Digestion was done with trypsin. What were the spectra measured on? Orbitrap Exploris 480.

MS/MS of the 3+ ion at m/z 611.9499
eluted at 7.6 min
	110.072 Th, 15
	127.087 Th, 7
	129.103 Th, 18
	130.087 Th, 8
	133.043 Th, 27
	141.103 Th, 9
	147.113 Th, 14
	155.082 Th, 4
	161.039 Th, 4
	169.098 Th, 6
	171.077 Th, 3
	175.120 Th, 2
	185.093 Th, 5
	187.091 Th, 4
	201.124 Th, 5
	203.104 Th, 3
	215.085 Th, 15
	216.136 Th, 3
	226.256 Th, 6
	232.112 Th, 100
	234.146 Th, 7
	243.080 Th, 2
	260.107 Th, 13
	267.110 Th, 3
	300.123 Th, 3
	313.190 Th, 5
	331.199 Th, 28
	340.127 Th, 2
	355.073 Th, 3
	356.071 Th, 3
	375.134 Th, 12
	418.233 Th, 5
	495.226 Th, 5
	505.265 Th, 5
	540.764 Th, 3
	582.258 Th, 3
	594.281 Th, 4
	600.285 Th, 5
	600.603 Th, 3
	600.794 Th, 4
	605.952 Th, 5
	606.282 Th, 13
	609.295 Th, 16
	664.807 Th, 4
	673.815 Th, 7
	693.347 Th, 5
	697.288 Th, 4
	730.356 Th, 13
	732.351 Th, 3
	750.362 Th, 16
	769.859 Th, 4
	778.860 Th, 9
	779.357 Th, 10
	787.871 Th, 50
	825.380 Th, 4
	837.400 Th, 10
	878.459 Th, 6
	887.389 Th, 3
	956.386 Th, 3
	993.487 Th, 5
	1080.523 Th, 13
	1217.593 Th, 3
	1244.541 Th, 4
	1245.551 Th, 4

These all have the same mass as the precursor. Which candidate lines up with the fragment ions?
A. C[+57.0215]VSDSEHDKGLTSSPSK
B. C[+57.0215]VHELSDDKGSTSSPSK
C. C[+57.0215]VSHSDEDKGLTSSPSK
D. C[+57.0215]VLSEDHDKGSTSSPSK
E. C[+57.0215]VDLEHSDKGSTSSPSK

E - C[+57.0215]VDLEHSDKGSTSSPSK. Number of matched b and y ions: 8 for A, 13 for B, 8 for C, 14 for D and 20 for E.

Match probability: 99%
Assignments:
- a2, 232.11
- y15++, 787.87
- y3, 331.20
- a1, 133.04
- y1-H2O, 129.10
- y12++, 609.30
- y8, 750.36
- imm H, 110.07
- y1, 147.11
- y11, 1080.52
- parent-NH3+++, 606.28
- b2, 260.11
- y14++, 730.36
- b3, 375.13
- y16++, 837.40
- y15-NH3++, 779.36
- y15-H2O++, 778.86
- y1-NH3, 130.09
- y13++, 673.82
- y2, 234.15
- y9, 878.46
- SP internal, 185.09
- y4, 418.23
- y12-H2O++, 600.29
- y5, 505.27
- y10, 993.49
- y7, 693.35
- y3-H2O, 313.19
- parent-H2O+++, 605.95
- y13-H2O++, 664.81
- y11++, 540.76
- y12, 1217.59
- b8, 956.39
- EH internal, 267.11
- y8-H2O, 732.35
- y2-H2O, 216.14
- HSD internal, 340.13